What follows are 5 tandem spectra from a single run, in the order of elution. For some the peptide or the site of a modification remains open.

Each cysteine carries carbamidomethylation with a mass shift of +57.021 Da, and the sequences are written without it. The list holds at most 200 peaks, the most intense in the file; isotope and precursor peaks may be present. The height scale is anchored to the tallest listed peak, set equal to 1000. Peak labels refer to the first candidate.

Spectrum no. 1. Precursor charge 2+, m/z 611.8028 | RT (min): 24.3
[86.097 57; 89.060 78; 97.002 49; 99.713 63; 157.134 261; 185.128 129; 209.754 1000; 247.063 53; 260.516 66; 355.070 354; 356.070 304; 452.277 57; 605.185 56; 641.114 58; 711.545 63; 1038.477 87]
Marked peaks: y10 (1038.477); b2 +AI (185.128); a2 (157.134); immonium L/I (86.097)
Likeliest peptide: AIAEM[Oxidation]AGSESIK (prob. 0.60)

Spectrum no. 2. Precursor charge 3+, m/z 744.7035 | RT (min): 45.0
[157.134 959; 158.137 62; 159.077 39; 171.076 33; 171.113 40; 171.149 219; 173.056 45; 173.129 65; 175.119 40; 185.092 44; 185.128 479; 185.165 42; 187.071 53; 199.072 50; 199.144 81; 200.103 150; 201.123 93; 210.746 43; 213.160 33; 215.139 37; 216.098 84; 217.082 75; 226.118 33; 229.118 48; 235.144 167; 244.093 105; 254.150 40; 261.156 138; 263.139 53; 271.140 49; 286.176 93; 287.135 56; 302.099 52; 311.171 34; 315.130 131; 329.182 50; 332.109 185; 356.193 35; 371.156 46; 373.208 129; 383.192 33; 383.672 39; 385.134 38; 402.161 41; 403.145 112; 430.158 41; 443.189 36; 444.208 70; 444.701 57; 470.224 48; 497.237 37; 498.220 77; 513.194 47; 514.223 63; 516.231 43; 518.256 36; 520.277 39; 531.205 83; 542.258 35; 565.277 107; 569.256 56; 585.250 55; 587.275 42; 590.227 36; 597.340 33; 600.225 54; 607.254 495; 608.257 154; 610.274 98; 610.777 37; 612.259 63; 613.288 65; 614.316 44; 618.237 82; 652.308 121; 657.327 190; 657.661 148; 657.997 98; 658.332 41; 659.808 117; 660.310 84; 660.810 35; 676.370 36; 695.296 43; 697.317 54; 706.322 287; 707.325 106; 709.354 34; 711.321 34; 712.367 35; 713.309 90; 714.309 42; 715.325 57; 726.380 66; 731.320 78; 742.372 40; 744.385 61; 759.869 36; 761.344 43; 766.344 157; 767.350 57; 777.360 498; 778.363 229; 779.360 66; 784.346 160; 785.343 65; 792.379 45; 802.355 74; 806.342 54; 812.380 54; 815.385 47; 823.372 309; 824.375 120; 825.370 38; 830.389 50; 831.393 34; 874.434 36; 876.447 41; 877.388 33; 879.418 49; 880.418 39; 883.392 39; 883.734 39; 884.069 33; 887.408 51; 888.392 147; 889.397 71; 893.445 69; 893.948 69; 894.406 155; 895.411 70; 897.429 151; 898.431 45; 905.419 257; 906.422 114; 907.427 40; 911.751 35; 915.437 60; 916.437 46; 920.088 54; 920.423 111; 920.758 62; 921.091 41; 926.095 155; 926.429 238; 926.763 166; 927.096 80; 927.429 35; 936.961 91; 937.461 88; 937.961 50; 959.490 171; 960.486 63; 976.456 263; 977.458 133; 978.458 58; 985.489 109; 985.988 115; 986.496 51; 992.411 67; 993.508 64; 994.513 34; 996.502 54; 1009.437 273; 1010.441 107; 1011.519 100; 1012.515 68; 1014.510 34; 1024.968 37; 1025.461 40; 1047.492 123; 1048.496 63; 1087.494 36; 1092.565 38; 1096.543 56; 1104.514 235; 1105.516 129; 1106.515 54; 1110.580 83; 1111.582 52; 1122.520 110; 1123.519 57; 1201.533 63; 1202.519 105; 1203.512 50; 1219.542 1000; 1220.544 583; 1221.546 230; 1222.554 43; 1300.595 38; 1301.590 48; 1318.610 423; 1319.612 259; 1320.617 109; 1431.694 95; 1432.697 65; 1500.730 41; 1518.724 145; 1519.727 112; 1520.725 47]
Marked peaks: y1 +R (175.119); y5 (565.277); y6 +S (652.308); y7 +N (766.344); y8 +G (823.372); y9 +A (894.406); y10 +D (1009.437); y11 +L (1122.520); b2 +GL (171.113); b4 +GQ (356.193); b6 +LQ (597.340); b7 +E (726.380); b10 +PST (1011.519); b11 +V (1110.580); y8-NH3 (806.342); y9-NH3 (877.388); y10-NH3 (992.411); y11-H2O (1104.514); b7-NH3 (709.354); b10-H2O (993.508); b11-H2O (1092.565); y7 iso1 (767.350); y8 iso1 (824.375); y9 iso1 (895.411); b10-H2O iso1 (994.513); y10 iso1 (1010.441); b10 iso1 (1012.515); y11-H2O iso1 (1105.516); y11-H2O iso2 (1106.515); b11 iso1 (1111.582); y11 iso1 (1123.519)
Likeliest peptide: GLGQLQEPSTVLDAGNSGTTMR (prob. 0.90)
Precursor error: +1.5 ppm
Matched intensity: 15%
From protein: 3-phosphoshikimate 1-carboxyvinyltransferase (aroA, Q59975)
Species: Synechocystis sp.

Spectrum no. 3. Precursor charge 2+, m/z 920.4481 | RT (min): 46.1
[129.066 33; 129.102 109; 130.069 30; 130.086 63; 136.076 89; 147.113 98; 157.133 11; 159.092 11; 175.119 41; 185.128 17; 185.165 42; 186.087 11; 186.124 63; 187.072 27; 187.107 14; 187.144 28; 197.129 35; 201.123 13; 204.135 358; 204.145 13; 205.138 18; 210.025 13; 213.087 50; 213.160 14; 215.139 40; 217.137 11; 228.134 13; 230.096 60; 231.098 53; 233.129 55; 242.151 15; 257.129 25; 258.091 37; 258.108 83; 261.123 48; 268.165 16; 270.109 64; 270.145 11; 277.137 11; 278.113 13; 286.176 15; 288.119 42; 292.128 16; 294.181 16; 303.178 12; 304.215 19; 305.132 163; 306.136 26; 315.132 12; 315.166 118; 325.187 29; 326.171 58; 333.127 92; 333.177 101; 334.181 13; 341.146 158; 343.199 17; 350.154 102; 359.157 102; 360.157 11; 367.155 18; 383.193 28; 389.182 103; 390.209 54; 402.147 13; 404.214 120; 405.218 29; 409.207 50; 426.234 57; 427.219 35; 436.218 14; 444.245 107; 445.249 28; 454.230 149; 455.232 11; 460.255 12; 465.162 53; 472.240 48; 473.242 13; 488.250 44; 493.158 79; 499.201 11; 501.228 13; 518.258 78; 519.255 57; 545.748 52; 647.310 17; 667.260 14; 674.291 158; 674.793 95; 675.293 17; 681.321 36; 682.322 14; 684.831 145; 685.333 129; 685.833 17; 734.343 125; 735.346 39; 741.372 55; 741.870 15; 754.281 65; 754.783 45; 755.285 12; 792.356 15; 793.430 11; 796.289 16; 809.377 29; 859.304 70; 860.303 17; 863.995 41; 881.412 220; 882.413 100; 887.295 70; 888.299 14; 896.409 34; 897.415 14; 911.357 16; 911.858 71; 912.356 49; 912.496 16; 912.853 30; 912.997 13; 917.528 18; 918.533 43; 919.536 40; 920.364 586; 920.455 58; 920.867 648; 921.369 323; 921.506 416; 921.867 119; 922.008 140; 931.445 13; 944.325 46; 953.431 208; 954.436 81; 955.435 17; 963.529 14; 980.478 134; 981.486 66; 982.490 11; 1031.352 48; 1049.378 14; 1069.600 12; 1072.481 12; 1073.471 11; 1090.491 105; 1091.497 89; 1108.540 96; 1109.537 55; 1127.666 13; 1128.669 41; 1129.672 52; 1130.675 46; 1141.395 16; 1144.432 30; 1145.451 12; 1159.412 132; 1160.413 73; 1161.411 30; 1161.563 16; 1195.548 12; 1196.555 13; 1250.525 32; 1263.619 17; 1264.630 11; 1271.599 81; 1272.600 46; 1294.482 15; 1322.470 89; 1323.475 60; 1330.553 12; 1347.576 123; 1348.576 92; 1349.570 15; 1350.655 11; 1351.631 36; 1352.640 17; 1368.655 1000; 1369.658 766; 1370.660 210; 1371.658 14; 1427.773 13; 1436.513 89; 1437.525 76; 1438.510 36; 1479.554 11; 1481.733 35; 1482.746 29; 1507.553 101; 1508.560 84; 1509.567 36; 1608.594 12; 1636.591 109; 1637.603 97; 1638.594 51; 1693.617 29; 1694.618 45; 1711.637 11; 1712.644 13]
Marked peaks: y1 +R (175.119); y2 +Q (303.178); y3 +S (390.209); y5 +QE (647.310); y6 +S (734.343); y7 +F (881.412); y8 +V (980.478); y9 +Q (1108.540); y10 +Y (1271.599); y11 +P (1368.655); y11(2+) (684.831); y12 +L (1481.733); y12(2+) (741.372); b2 +AG (129.066); b3 +E (258.108); b4 +T (359.157); b5 +L (472.240); y11-H2O (1350.655); y11-NH3 (1351.631); b4-H2O (341.146); b5-H2O (454.230); a5 (444.245); internal-GET-H2O (270.109); internal-GET (288.119); internal-PYQ (389.182); internal-PYQV (488.250); immonium Y (136.076); b4 iso1 (360.157); a5 iso1 (445.249); b5-H2O iso1 (455.232); b5 iso1 (473.242); y11(2+) iso1 (685.333); y11(2+) iso2 (685.833); y6 iso1 (735.346); y12(2+) iso1 (741.870); y7 iso1 (882.413); y8 iso1 (981.486); y8 iso2 (982.490); y9 iso1 (1109.537); y10 iso1 (1272.600); y11-NH3 iso1 (1352.640); y11 iso1 (1369.658); y11 iso2 (1370.660); y11 iso3 (1371.658); y12 iso1 (1482.746)
Likeliest peptide: AGETLPYQVFSQESQR (prob. 0.99)
Precursor error: +1.0 ppm
Matched intensity: 35%
From protein: Sll1064 protein (sll1064, P72631)
Species: Synechocystis sp.

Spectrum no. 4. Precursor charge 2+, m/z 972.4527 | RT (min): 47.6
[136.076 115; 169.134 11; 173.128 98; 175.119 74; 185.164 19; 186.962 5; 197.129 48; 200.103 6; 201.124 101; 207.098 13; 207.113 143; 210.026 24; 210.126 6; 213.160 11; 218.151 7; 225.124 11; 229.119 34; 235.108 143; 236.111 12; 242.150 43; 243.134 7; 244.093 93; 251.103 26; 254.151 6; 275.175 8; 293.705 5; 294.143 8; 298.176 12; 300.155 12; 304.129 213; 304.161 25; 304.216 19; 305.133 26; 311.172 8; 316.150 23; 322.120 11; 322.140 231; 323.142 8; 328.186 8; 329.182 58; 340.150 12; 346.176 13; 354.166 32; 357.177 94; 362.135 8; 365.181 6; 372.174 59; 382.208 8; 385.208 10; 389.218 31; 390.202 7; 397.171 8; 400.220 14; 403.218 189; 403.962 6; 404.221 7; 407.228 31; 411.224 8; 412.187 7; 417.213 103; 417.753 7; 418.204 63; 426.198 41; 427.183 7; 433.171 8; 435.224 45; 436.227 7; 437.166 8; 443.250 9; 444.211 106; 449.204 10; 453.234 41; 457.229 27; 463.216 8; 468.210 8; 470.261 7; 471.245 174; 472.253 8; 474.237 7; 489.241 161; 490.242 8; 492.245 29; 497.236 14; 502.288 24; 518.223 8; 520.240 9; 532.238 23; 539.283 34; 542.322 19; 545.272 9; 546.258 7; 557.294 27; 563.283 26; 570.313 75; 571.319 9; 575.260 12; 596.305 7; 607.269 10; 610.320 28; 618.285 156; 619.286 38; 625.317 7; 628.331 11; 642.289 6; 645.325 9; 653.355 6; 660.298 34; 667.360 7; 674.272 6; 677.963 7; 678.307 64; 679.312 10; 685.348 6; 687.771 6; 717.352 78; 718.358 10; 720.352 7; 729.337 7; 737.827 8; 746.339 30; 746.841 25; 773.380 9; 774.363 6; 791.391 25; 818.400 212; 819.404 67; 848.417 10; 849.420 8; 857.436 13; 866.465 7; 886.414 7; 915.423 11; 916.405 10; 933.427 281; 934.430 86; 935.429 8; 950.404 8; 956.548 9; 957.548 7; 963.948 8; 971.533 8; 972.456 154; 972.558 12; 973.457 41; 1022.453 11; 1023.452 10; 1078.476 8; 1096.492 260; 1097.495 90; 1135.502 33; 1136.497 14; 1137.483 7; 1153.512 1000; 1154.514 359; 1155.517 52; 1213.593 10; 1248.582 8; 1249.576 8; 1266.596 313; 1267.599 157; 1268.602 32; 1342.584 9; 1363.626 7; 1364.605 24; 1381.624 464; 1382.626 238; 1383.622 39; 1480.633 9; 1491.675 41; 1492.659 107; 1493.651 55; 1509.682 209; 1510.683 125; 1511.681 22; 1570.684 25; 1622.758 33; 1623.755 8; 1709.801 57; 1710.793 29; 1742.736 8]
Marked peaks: y1 +R (175.119); y2 +E (304.161); y3 +N (418.204); y4 +A (489.241); y5 +E (618.285); y6 +V (717.352); y7 +T (818.400); y8 +D (933.427); y9 +Y (1096.492); y10 +G (1153.512); y11 +L (1266.596); y12 +D (1381.624); y13 +Q (1509.682); y14 +L (1622.758); y15 +S (1709.801); b2 +AY (235.108); b3 +S (322.140); b4 +L (435.224); b5 +Q (563.283); b6 +D (678.307); b7 +L (791.391); b8 +G (848.417); y8-H2O (915.423); y8-NH3 (916.405); y9-H2O (1078.476); y10-H2O (1135.502); y11-H2O (1248.582); y11-NH3 (1249.576); y12-NH3 (1364.605); y13-H2O (1491.675); y13-NH3 (1492.659); y13-H2O(2+) (746.339); b3-H2O (304.129); b4-H2O (417.213); b5-H2O (545.272); b5-NH3 (546.258); b6-H2O (660.298); b7-H2O (773.380); b7-NH3 (774.363); a2 (207.113); a3 (294.143); a4 (407.228); p-NH3(2+) (963.948); p(2+) (972.456); internal-SL-CO (173.128); internal-SL (201.124); internal-DL (229.119); internal-LQ (242.150); internal-QD (244.093); internal-YS (251.103); internal-VEA (300.155); internal-SLQ-H2O (311.172); internal-DTV (316.150); internal-SLQ (329.182); internal-LQD (357.177); internal-GYDT (437.166); internal-SLQD (444.211); internal-DLGY (449.204); internal-LQDL (470.261); internal-YSLQ (492.245); immonium Y (136.076); b2 iso1 (236.111); b3-H2O iso1 (305.133); b3 iso1 (323.142); b4 iso1 (436.227); y4 iso1 (490.242); y5 iso1 (619.286); b6 iso1 (679.312); y6 iso1 (718.358); y13-H2O(2+) iso1 (746.841); y7 iso1 (819.404); b8 iso1 (849.420); y8 iso1 (934.430); y8 iso2 (935.429); y9 iso1 (1097.495); y10-H2O iso1 (1136.497); y10 iso1 (1154.514); y10 iso2 (1155.517); y11 iso1 (1267.599); y11 iso2 (1268.602); y12 iso1 (1382.626); y12 iso2 (1383.622); y13-NH3 iso1 (1493.651); y13 iso1 (1510.683); y13 iso2 (1511.681); y14 iso1 (1623.755); y15 iso1 (1710.793)
Likeliest peptide: AYSLQDLGYDTVEANER (prob. 0.99)
Precursor error: -0.0 ppm
Matched intensity: 82%
From protein: Riboflavin biosynthesis protein RibBA (ribBA, P74104)
Species: Synechocystis sp.

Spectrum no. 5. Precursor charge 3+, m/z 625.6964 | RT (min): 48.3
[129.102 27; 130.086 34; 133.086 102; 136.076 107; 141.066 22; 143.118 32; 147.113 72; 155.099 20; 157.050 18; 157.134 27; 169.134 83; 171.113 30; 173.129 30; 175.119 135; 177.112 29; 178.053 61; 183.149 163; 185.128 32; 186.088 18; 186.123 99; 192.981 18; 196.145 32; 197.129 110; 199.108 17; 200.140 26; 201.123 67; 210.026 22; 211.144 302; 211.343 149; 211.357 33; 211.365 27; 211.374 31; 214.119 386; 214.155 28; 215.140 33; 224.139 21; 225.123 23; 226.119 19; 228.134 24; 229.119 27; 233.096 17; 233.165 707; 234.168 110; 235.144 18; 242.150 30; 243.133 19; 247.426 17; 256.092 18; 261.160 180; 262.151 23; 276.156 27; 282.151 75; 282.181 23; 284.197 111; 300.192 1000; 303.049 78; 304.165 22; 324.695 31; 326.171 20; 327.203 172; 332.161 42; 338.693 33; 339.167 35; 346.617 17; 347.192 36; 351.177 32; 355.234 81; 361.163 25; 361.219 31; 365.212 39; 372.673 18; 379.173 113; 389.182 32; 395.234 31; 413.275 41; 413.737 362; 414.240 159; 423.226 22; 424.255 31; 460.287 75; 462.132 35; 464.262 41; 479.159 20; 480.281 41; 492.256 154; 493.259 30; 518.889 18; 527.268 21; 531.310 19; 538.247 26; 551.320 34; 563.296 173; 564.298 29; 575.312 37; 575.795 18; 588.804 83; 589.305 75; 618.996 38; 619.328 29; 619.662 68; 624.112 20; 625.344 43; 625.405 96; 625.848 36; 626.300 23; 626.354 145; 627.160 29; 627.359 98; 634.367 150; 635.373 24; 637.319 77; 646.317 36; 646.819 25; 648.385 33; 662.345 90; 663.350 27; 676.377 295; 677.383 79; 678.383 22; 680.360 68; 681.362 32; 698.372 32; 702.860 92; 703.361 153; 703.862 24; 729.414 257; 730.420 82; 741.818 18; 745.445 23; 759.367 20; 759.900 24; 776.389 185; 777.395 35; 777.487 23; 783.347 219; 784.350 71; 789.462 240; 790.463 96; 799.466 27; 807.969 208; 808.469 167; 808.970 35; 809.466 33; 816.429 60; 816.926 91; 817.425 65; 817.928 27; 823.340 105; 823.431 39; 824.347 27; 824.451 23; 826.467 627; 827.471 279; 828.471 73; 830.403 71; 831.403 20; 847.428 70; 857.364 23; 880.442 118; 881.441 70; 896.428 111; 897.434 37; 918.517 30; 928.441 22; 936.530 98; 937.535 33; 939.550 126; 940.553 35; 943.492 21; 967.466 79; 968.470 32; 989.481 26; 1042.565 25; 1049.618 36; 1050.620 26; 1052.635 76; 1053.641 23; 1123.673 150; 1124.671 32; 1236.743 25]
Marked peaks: y1 +K (147.113); y2 +E (276.156); y3 +A (347.192); y5 +AI (531.310); y7 +PT (729.414); y7(2+) (365.212); y8 +P (826.467); y8(2+) (413.737); y9 +L (939.550); y10 +I (1052.635); y11 +A (1123.673); y16(2+) (807.969); b2 +FL (261.160); b9 (936.530); b10 +L (1049.618); y1-H2O (129.102); y1-NH3 (130.086); b9-H2O (918.517); a2 (233.165); internal-PGSH (379.173); internal-PPTAI (480.281); internal-PGSHI (492.256); internal-PPTAIA (551.320); internal-PGSHIA (563.296); a2 iso1 (234.168); y8(2+) iso1 (414.240); internal-PGSHI iso1 (493.259); internal-PGSHIA iso1 (564.298); y7 iso1 (730.420); y16(2+) iso1 (808.469); y16(2+) iso2 (808.970); y16(2+) iso3 (809.466); y8 iso1 (827.471); y8 iso2 (828.471); b9 iso1 (937.535); y9 iso1 (940.553); b10 iso1 (1050.620); y10 iso1 (1053.641); y11 iso1 (1124.671)
Likeliest peptide: FLPGSHIAILPPTAIAEK (prob. 0.99)
Precursor error: +0.4 ppm
Matched intensity: 35%
From protein: Slr1610 protein (slr1610, P72888)
Species: Synechocystis sp.
Another precursor seems to contribute: GIIAIGAYAMDR, 2+, precursor 625.83. Ions: b2 (171.113); y1 (175.119); b3 (284.197); b4 (355.234); y7 (783.347); y8 (896.428); y9 (967.466)

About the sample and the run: Derived from Synechocystis sp. PCC 6803 substr. GT-I. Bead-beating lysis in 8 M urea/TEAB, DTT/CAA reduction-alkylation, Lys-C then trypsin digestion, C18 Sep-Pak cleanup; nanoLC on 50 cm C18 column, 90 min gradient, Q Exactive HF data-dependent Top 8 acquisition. Sample conditions: strain: PCC 6803 substrain GT-I; material: cells; medium: BG-11; setting: turbidostat photobioreactor, artificial day-night light regime, 7% CO2. Cleaved with trypsin. Which instrument and fragmentation? Q Exactive HF and HCD.